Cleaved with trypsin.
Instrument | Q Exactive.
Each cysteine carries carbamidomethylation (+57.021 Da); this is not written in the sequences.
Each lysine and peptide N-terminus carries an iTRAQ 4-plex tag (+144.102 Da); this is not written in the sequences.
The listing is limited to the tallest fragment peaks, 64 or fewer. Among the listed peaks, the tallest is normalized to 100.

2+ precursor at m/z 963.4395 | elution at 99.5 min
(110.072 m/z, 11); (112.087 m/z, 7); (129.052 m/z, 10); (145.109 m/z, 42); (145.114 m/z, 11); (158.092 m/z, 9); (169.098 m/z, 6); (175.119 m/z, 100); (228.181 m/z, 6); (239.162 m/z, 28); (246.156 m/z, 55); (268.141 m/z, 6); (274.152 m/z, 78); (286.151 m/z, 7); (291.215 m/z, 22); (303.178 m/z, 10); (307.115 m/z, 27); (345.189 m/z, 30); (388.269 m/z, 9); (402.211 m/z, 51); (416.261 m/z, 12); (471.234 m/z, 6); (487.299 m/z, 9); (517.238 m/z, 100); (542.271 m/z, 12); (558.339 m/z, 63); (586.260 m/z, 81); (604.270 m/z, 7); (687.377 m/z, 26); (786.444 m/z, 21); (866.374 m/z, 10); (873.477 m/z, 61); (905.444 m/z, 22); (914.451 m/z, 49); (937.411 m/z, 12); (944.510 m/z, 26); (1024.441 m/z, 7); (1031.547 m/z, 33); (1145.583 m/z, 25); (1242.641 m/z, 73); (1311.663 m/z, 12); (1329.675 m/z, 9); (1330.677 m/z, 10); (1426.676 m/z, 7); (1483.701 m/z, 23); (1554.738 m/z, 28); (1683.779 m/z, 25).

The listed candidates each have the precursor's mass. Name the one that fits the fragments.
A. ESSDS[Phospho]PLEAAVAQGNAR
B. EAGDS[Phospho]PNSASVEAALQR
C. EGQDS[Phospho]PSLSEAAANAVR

The answer is EAGDS[Phospho]PNSASVEAALQR, option B. In terms of matched b and y ions, the counts are 3 for A, 16 for B and 2 for C.

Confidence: almost certain
What each peak is: 112.09 [Imm-R-NH3], 145.11 [intact tag], 158.09 [y(1)-NH3], 175.12 [y(1)], 246.16 [a(1)], 274.15 [b(1)], 286.15 [y(2)-NH3], 303.18 [y(2)], 345.19 [b(2)], 402.21 [b(3)], 416.26 [y(3)], 487.30 [y(4)], 517.24 [b(4)], 558.34 [y(5)], 586.26 [b(5)-H3PO4], 687.38 [y(6)], 786.44 [y(7)], 873.48 [y(8)], 914.45 [p-H3PO4²⁺], 944.51 [y(9)], 1031.55 [y(10)], 1145.58 [y(11)], 1242.64 [y(12)], 1311.66 [y(13)-H3PO4], 1483.70 [y(15)-H3PO4], 1554.74 [y(16)-H3PO4]